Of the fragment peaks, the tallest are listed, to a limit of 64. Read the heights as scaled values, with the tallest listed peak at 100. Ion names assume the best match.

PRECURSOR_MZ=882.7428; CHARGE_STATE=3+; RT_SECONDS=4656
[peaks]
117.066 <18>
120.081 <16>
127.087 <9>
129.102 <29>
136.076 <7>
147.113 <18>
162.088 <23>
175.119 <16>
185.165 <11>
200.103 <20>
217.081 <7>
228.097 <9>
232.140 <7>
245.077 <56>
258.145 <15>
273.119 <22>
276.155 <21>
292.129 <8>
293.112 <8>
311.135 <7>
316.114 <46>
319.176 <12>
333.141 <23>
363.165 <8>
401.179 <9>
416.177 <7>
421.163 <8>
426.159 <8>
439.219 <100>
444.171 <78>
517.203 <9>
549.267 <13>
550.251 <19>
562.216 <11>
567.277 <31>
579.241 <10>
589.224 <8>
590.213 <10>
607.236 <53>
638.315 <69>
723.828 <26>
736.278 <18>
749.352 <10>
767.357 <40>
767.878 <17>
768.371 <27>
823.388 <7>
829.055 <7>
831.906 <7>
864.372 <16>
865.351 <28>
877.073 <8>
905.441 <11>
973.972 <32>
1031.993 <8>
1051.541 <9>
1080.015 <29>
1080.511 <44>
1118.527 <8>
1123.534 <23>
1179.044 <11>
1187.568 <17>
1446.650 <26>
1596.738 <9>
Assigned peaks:
mz,ion
175.12,y1
1118.53,y8
767.88,y11++
831.91,y12++
905.44,y13++
973.97,y14++
1080.02,y16++
1123.53,y17++
749.35,y17+++
273.12,b2
401.18,b3
823.39,y12-NH3++
1179.04,y18-NH3++
117.07,a1
877.07,precursor-NH3+++
120.08,imm F
136.08,imm Y
1080.51,y16++ M+1
Best hit: [Carbamidomethyl]-SQQSPDHFQPYRPYYYPPYR 25%
Measured neutral mass: 2645.207 Da

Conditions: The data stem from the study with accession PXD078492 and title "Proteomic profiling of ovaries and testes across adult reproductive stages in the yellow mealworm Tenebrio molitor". Taxonomy: Tenebrio molitor. Gonad proteins digested to peptides; EASY-nLC 1200 with C18 trap and 15 cm analytical column, 120-min gradient, Q Exactive HF, data-dependent acquisition. Conditions of this sample: material: ovary; time: 1 days post-eclosion. enzyme=trypsin. Acquisition: HCD on Q Exactive HF.